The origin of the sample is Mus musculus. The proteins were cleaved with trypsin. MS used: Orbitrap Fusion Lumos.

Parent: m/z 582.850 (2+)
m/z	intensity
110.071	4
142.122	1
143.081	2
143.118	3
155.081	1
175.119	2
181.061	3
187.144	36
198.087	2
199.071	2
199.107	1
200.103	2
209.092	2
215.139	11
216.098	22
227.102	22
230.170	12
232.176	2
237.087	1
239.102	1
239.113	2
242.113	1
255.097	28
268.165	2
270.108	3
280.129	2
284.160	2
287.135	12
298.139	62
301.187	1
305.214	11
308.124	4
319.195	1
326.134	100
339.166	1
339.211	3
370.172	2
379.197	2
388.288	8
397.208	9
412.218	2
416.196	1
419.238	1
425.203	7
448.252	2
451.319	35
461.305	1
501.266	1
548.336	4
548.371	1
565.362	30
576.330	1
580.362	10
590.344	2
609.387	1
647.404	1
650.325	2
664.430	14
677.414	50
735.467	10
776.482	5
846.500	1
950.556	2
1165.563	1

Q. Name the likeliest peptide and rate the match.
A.
1. TISQAVNK[TMTpro] [99%]

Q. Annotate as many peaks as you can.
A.
mz,ion
187.14,a2
451.32,y1
565.36,y2
664.43,y3
287.14,int. SQA
305.21,tag ion
215.14,b2
735.47,y4
548.34,y2-NH3
950.56,y6
284.16,b3-H2O
412.22,b4-H2O
501.27,b5
647.40,y3-NH3
846.50,y5-NH3

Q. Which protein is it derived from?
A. Nck-associated protein 1 (Nckap1, P28660), residues 636 to 643.

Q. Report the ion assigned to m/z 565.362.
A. The ion observed at m/z 565.362 is y2. It represents the last 2 residues (NK), charge 1+.